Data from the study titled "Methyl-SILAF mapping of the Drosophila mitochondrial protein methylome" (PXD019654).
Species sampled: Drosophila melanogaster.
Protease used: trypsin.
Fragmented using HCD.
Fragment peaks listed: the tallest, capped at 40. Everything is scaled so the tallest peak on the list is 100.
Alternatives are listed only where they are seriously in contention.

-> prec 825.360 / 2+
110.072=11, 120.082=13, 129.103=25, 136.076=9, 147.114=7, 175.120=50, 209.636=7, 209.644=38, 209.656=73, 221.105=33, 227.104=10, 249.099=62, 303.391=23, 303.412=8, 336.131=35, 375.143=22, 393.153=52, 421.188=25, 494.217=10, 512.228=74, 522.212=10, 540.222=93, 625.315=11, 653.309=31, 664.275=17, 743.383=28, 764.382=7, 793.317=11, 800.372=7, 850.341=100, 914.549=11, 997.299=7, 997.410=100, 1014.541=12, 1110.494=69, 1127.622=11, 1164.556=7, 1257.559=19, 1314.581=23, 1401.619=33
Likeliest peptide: [-17.0265]-QHSGFLFGEQDMDR, 99%
PTMs: cyclisation to pyroglutamate on the N-terminus
Calculated mass: 1648.6940 Da
Taxon: Drosophila melanogaster
Neutral mass: 1648.705 Da
Residues whose order the peaks leave open: Q1-H2, Q10-D11, M12-D13
Ion assignments:
| m/z | ion |
|---|---|
| 110.072 | imm. H |
| 120.082 | imm. F |
| 175.120 | y1 |
| 221.105 | a2 |
| 249.099 | b2 |
| 336.131 | b3 |
| 375.143 | b4-H2O |
| 393.153 | b4 |
| 421.188 | y3 |
| 512.228 | a5 |
| 522.212 | b5-H2O |
| 540.222 | b5 |
| 625.315 | a6 |
| 653.309 | b6 |
| 664.275 | y5 |
| 793.317 | y6 |
| 800.372 | b7 |
| 850.341 | y7 |
| 997.410 | y8 |
| 1110.494 | y9 |
| 1257.559 | y10 |
| 1314.581 | y11 |
| 1401.619 | y12 |